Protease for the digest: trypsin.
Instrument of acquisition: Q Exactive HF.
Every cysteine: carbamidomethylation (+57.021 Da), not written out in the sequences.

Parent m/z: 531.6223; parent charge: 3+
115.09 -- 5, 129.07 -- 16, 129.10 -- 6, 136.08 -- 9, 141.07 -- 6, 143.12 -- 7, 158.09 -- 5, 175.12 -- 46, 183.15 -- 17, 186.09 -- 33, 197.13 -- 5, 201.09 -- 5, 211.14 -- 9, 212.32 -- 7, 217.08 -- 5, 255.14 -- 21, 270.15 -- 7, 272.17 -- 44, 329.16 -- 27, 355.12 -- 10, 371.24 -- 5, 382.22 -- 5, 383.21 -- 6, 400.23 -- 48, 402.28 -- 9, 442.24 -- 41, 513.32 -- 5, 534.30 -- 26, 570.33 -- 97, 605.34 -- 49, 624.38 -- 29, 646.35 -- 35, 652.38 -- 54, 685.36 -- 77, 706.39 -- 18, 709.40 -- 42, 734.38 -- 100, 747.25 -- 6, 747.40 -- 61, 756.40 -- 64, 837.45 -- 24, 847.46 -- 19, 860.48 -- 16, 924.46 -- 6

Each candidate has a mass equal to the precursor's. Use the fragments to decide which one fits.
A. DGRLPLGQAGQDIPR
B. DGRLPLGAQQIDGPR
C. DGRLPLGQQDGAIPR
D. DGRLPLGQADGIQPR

Selected: D, DGRLPLGQADGIQPR. How many b and y ions does each candidate match? 10 for A, 8 for B, 10 for C and 13 for D.

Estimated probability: 99%
Peaks accounted for: 570.33 y5 | 685.36 y6 | 756.40 y7 | 652.38 b6 | 400.23 y3 | 175.12 y1 | 272.17 y2 | 709.40 b7 | 442.24 b4 | 186.09 int. GQ | 624.38 a6 | 329.16 b3 | 837.45 b8 | 255.14 y2-NH3 | 183.15 int. LP-CO | 211.14 int. LP | 270.15 b5^2+ | 383.21 y3-NH3 | 924.46 y9-NH3 | 513.32 y4 | 158.09 y1-NH3